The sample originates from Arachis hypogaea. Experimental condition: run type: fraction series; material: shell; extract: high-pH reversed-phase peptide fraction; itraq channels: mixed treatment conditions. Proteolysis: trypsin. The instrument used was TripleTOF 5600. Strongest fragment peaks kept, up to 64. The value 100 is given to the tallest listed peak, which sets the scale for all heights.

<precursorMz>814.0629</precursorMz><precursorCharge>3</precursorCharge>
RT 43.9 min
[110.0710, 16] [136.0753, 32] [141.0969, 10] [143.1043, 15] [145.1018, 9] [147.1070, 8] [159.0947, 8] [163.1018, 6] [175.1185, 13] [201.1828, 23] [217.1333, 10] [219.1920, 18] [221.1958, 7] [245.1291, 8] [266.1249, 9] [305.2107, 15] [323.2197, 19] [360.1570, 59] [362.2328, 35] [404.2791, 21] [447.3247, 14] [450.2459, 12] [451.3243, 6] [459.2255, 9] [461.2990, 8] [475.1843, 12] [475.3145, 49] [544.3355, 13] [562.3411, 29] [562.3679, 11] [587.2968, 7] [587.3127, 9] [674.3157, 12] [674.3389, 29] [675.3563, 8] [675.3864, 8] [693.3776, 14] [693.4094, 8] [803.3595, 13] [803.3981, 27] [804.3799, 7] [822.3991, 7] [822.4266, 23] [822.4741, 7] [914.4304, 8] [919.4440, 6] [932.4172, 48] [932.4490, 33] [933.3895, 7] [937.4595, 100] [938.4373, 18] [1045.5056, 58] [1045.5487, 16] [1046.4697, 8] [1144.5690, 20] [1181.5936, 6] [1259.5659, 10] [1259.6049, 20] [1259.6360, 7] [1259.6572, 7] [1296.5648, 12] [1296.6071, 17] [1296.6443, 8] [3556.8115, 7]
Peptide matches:
#1 (itraq8)-GISMEDPFDVIEESHQFR, probability 0.99
Modified residues: an iTRAQ 8-plex tag on the N-terminus | Formula: C100[13C]7H162N27[15N]O35S | Theoretical neutral mass: 2439.1683 Da | Error: -0.6 ppm | Matched intensity: 60% | Protein: Protein argonaute (Ahy_A04g021608, A0A445DKV8) | Residues: 523-540 | Organism: Arachis hypogaea | Neutral mass: 2439.167 Da
Labelled peaks: 110.0710 (imm(H)), 175.1185 (y1), 217.1333 (int PF-CO), 245.1291 (int PF), 266.1249 (int HQ), 305.2107 (whole tag), 360.1570 (int DPF), 362.2328 (b1), 447.3247 (a2), 450.2459 (y3), 459.2255 (int PFDV), 475.1843 (int DPFD), 475.3145 (b2), 544.3355 (b3-H2O), 562.3411 (b3), 587.3127 (y4), 674.3389 (y5), 675.3864 (b4-H2O), 693.3776 (b4), 822.4266 (b5), 919.4440 (b6-H2O), 932.4172 (y7), 937.4595 (b6), 1045.5056 (y8), 1144.5690 (y9), 1181.5936 (b8), 1259.6049 (y10), 1296.6071 (b9)